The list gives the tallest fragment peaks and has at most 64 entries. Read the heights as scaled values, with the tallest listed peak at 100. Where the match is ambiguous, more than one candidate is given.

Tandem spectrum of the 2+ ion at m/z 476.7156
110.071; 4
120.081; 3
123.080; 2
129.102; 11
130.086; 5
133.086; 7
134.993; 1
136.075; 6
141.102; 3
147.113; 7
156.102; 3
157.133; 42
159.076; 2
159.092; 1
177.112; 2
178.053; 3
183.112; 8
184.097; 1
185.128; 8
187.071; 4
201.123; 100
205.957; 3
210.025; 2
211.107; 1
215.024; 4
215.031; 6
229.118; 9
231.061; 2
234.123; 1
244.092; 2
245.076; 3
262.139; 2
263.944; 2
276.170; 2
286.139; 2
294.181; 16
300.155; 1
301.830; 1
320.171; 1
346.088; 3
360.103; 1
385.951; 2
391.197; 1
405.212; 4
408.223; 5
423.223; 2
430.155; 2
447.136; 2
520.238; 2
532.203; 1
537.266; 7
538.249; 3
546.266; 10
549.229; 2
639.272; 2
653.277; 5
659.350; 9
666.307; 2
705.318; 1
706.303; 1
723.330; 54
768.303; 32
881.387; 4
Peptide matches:
1. ALDDDEFK	99%
Molecular formula: C41H61N9O17 | Theoretical neutral mass: 951.4185 Da | Precursor error: -2.0 ppm | Matched intensity: 34% | Bond coverage: 7 of 7 | Source protein: Ferredoxin-dependent glutamate synthase 1 (gltB, P55037) | Protein's organism: Synechocystis sp. | Order not shown by the fragments: none
Assignments:
m/z 120.081: F immonium
m/z 129.102: y1-18
m/z 130.086: y1-17
m/z 147.113: y1
m/z 157.133: a2
m/z 185.128: b2
m/z 276.170: y2-18
m/z 294.181: y2
m/z 300.155: b3
m/z 346.088: DDD internal
m/z 360.103: DDE internal
m/z 405.212: y3-18
m/z 423.223: y3
m/z 520.238: y4-18
m/z 538.249: y4
m/z 653.277: y5
m/z 768.303: y6
m/z 881.387: y7

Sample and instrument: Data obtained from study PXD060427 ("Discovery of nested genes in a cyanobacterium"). This sample is of Synechocystis sp. PCC 6803 origin. Sample conditions: strain: PCC 6803 wild type; material: cells; genotype: wild type carrying rhamnose-inducible FLAG-tagged protein plasmid; medium: CD medium, high-density cultivation; time: 24 h after rhamnose induction; extract: anti-FLAG co-immunoprecipitation eluate. Proteins were digested with trypsin. Data were collected on Q Exactive HF. Fragment m/z values are singly charged equivalents where a charge could be assigned, and as recorded otherwise.